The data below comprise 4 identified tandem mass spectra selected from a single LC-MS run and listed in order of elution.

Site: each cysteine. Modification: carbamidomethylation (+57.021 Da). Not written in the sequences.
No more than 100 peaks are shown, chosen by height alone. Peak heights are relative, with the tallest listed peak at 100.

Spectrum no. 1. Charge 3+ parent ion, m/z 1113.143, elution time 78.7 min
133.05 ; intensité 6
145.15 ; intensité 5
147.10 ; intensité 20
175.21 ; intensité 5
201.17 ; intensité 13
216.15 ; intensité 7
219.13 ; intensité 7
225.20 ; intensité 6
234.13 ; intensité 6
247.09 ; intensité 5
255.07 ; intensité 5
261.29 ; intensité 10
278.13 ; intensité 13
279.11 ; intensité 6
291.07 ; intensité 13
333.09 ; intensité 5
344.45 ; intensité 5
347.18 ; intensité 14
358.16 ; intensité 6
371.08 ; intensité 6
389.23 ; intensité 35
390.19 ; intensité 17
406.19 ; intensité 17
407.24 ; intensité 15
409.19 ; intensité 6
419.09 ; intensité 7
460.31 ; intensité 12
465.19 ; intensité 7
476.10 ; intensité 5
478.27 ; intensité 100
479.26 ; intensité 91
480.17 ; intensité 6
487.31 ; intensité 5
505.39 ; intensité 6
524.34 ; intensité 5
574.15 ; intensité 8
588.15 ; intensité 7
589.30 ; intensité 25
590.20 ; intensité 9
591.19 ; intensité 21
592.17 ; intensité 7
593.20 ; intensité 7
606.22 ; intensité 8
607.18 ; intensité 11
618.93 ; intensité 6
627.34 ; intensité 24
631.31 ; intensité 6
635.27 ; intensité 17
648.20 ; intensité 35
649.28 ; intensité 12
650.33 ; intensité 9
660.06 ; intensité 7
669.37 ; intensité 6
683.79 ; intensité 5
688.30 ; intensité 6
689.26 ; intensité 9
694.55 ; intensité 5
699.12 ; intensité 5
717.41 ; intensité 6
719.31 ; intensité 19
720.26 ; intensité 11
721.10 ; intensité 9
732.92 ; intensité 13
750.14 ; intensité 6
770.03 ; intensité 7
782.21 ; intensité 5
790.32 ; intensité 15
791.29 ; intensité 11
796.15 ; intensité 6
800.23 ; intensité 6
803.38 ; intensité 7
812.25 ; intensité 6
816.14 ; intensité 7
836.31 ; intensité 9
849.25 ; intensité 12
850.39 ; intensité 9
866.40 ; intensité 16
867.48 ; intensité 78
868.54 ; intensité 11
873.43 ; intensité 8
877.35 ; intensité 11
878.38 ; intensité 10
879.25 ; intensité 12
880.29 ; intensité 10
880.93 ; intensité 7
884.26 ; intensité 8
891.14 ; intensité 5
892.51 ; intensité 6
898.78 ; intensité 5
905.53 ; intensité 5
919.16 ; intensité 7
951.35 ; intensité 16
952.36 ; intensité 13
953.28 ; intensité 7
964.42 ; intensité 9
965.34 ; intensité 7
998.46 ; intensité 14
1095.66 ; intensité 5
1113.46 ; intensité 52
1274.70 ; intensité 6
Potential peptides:
1) RGSDASDFDLLETQSACSDTSESSAAGGQGSSR isolated at M+1: 0.99
Fragment assignments:
y4: 406.19
y6: 591.19
y7: 648.20
y8: 719.31
y9: 790.32
y10: 877.35
y11: 964.42
b5: 487.31
b6: 574.15
b7: 689.26
b8: 836.31
b9: 951.35
b11^2: 589.30
y4-NH3: 389.23
y6 isotope: 592.17
y7 isotope: 649.28
y8 isotope: 720.26
b9 isotope: 952.36

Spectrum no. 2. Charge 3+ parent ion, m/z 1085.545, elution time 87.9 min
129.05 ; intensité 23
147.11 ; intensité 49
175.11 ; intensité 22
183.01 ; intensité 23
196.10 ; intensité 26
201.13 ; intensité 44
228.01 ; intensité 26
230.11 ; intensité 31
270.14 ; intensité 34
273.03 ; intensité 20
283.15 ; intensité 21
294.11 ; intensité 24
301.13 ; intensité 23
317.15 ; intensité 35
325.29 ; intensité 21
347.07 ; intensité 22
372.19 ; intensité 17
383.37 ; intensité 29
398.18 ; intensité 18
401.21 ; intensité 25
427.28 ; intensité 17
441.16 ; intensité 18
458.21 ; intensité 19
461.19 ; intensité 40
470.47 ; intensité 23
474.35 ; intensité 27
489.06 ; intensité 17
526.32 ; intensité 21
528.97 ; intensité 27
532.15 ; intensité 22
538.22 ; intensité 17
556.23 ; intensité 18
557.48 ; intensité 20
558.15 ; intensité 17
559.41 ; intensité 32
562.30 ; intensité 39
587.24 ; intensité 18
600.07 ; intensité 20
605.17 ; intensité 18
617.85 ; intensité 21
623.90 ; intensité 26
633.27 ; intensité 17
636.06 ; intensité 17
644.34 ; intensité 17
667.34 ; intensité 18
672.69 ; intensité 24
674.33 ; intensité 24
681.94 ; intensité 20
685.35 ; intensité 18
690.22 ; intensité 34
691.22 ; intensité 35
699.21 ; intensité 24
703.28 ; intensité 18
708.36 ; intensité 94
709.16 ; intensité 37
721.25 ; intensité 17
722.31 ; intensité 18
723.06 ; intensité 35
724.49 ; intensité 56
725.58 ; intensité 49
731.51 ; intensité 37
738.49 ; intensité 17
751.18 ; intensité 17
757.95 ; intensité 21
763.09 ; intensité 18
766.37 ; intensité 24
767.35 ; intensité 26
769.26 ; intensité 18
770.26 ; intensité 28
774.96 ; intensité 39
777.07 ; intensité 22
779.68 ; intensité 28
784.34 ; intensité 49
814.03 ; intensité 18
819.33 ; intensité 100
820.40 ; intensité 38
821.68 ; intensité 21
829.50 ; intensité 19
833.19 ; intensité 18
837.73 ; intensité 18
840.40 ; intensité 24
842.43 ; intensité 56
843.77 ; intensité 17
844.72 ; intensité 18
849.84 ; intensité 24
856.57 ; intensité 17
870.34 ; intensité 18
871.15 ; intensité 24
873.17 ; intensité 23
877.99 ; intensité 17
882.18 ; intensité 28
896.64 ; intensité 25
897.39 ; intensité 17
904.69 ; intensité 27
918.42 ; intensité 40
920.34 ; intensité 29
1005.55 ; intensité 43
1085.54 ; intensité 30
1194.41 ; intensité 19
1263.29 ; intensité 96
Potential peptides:
1) DLTQAKN(deam)GFSSVQATQLQTTQSVEGATGSAVK isolated at M+1: 0.85
Fragment assignments:
y1: 147.11
y3: 317.15
y5: 461.19
y6: 562.30
y7: 633.27
y8: 690.22
y9: 819.33
y10: 918.42
y11: 1005.55
y13^2: 617.85
b4: 458.21
b10^2: 532.15
y1-H2O: 129.05
b4-NH3: 441.16
a2: 201.13
y9 isotope: 820.40

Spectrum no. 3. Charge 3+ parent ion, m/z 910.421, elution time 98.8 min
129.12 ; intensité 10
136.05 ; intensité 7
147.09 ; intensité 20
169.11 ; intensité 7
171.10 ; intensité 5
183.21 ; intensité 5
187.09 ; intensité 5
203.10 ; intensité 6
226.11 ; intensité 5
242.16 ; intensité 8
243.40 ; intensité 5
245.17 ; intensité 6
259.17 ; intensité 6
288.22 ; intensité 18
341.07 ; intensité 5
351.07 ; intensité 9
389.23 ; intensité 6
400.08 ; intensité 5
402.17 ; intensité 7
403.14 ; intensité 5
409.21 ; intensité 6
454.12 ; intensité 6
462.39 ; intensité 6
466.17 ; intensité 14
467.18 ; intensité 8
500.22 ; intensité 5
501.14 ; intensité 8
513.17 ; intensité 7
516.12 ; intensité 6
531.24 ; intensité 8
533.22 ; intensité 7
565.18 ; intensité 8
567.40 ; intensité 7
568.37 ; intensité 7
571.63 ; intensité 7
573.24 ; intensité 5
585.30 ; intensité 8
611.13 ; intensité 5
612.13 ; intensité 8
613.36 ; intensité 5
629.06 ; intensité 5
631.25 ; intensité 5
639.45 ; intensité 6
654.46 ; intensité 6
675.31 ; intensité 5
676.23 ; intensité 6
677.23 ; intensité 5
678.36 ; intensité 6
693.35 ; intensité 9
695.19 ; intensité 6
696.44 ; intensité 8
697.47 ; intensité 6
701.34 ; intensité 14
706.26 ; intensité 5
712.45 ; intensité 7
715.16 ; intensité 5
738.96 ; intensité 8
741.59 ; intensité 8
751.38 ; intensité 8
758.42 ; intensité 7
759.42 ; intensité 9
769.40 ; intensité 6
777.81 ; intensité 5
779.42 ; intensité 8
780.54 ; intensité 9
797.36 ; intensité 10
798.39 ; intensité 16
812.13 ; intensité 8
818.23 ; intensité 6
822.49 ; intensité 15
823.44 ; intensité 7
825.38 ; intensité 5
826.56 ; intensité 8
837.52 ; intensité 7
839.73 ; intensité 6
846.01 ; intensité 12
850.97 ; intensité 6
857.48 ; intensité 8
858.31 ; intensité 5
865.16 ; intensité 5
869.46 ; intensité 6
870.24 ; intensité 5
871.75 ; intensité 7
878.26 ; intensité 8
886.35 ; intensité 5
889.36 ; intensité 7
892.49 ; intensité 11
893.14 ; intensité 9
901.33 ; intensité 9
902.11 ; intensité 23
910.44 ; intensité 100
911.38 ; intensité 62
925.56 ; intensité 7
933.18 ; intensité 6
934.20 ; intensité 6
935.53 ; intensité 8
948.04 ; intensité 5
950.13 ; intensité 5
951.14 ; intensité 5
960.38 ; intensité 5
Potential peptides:
1) QLYQCLETISGNEELQEQVDGM(ox)K isolated at M+1: 0.90
Fragment assignments:
y1: 147.09
y3: 351.07
y4: 466.17
y5: 565.18
y7: 822.49
b2: 242.16
b4: 533.22
b7: 935.53
y1-H2O: 129.12
y6 or b5: 693.35
immonium Y: 136.05
y7 isotope: 823.44

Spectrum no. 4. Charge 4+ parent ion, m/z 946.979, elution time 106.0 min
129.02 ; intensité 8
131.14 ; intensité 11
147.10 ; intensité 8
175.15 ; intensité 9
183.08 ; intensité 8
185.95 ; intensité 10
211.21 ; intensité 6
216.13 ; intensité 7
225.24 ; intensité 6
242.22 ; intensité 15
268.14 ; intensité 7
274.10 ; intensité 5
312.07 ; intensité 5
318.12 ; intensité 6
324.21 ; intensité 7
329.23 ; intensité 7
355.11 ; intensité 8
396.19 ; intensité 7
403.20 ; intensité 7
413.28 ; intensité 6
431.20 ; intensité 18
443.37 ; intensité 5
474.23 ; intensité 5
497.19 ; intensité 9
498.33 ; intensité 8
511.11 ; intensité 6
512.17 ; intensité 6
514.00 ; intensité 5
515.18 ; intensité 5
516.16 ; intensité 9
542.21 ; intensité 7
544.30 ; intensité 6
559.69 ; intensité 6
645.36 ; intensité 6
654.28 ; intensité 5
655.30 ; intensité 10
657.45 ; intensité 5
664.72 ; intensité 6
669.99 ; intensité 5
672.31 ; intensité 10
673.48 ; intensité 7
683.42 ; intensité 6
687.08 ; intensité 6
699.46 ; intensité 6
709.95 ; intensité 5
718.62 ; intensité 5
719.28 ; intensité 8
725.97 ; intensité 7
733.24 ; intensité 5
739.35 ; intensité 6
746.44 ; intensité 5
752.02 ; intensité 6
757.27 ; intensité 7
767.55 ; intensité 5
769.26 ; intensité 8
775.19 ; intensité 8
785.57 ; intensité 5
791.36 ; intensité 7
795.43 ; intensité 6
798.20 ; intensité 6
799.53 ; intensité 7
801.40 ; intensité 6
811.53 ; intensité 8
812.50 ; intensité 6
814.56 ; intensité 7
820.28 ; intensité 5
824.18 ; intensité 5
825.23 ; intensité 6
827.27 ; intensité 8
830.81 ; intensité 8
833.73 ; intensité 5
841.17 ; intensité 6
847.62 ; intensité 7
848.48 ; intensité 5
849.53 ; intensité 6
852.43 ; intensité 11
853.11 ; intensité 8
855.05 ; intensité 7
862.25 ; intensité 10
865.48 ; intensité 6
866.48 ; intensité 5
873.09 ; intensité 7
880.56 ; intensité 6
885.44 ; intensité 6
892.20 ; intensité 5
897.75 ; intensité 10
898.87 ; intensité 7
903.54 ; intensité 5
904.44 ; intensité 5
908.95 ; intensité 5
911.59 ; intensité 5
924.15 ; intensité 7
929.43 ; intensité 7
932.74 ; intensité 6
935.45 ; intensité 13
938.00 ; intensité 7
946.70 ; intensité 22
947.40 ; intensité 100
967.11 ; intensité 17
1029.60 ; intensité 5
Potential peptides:
1) LQSDDILPLGKDSGPLSDPITGKPYM(ox)PLSEAEEVR isolated at M+1: 0.98
Fragment assignments:
y1: 175.15
y2: 274.10
y3: 403.20
y9: 1029.60
y17^2: 967.11
b2: 242.22
b3: 329.23
b6: 672.31
b7: 785.57
b3-NH3: 312.07

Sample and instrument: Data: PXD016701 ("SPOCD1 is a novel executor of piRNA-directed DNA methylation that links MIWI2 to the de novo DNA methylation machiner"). The sample material stems from Mus musculus. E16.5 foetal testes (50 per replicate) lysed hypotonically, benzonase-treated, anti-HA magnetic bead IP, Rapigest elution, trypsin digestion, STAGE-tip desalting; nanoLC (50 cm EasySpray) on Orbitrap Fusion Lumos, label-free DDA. Experimental condition: material: foetal testis; time: embryonic day 16.5; genotype: wild type; treatment: benzonase; extract: anti-HA immunoprecipitation. The proteins were cleaved with trypsin. Acquisition details: instrument Orbitrap Fusion Lumos, fragmentation HCD. MS2 resolution: low (0.5 m/z tolerance).